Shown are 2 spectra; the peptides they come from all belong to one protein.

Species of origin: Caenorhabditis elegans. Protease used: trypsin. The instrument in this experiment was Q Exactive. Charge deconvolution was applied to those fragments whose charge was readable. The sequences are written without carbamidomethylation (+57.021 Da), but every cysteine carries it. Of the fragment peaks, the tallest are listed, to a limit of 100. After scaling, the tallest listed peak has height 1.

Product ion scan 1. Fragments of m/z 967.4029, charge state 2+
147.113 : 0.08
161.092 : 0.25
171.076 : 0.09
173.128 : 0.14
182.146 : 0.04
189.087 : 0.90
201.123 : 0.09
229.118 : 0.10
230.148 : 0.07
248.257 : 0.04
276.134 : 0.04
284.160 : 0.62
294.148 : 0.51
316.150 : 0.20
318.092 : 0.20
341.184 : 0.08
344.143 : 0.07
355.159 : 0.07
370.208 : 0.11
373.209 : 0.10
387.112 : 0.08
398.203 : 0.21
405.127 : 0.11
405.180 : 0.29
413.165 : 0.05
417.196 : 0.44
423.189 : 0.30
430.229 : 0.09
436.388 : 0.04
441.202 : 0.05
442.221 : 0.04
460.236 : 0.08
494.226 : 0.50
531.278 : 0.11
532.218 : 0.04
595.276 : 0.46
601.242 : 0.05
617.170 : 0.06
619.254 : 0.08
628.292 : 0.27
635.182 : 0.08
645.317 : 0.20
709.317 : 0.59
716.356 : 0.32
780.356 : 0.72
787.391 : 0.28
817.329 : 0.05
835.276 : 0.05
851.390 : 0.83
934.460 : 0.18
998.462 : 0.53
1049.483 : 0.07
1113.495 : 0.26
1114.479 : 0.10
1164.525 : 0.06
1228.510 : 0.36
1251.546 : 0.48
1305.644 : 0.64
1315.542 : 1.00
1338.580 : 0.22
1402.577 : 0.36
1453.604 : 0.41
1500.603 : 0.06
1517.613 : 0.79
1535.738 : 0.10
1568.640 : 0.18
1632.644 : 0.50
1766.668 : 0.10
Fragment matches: 147.113 [y1 +K], 294.148 [y2 +M[Oxidation]], 423.189 [y3 +E], 494.226 [y4 +A], 595.276 [y5 +T], 709.317 [y6 +N], 780.356 [y7 +A], 851.390 [y8 +A], 998.462 [y9 +F], 1113.495 [y10 +D], 1228.510 [y11 +D], 1315.542 [y12 +S], 1402.577 [y13 +S], 1517.613 [y14 +N[Deamidated]], 1632.644 [y15 +D], 189.087 [b2 +TS], 417.196 [b4 +ID], 532.218 [b5 +N[Deamidated]], 619.254 [b6 +S], 230.148 [y2-CH4SO], 405.180 [y3-H2O], 430.229 [y4-CH4SO], 531.278 [y5-CH4SO], 645.317 [y6-CH4SO], 716.356 [y7-CH4SO], 787.391 [y8-CH4SO], 934.460 [y9-CH4SO], 1049.483 [y10-CH4SO], 1251.546 [y12-CH4SO], 1338.580 [y13-CH4SO], 1453.604 [y14-CH4SO], 1568.640 [y15-CH4SO], 171.076 [b2-H2O], 284.160 [b3-H2O], 601.242 [b6-H2O], 161.092 [a2], 173.128 [int(SI-CO)], 201.123 [int(SI)], 229.118 [int(ID)], 316.150 [int(SID)], 318.092 [int(DN[Deamidated]S)], 344.143 [int(IDN[Deamidated])], 405.127 [int(DN[Deamidated]SS)]
Sequence: TSIDN[Deamidated]SSDDFAANTAEM[Oxidation]K
Confidence: near certain

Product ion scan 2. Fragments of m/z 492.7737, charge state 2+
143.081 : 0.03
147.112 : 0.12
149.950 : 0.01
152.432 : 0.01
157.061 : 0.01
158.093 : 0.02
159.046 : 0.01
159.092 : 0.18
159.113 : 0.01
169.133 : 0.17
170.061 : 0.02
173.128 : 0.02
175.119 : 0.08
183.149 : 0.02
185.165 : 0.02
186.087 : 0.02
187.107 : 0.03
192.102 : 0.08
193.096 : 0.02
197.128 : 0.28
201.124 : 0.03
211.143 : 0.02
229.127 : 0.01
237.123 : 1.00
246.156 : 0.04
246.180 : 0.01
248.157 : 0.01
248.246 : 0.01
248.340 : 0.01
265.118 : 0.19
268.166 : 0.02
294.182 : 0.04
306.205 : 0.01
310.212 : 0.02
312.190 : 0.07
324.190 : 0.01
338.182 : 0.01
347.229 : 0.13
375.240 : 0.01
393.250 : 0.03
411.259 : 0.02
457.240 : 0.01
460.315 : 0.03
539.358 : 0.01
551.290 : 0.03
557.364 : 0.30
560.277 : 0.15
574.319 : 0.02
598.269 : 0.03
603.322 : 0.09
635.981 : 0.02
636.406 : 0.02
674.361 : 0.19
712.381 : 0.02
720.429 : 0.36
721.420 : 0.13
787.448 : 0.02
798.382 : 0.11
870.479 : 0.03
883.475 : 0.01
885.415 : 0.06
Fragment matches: 147.112 [y1 +K], 246.180 [y2 +V], 347.229 [y3 +T], 460.315 [y4 +I], 557.364 [y5 +P], 720.429 [y6 +Y], 265.118 [b2 +TY], 539.358 [y5-H2O], 237.123 [a2], 173.128 [int(TV-CO)], 183.149 [int(PI-CO)], 201.124 [int(TV)], 211.143 [int(PI)], 294.182 [int(PIT-H2O)], 312.190 [int(PIT)], 411.259 [int(PITV)]
Sequence: TYYPITVK
Confidence: near certain

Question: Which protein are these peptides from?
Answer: Probable methylcrotonoyl-CoA carboxylase beta chain, mitochondrial (mccc-2, P34385).

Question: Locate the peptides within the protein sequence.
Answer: TSIDNSSDDFAANTAEMK (78-95), TYYPITVK (189-196).

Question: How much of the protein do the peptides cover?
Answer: Residues covered: 26; residues in the protein: 608; coverage: 4%.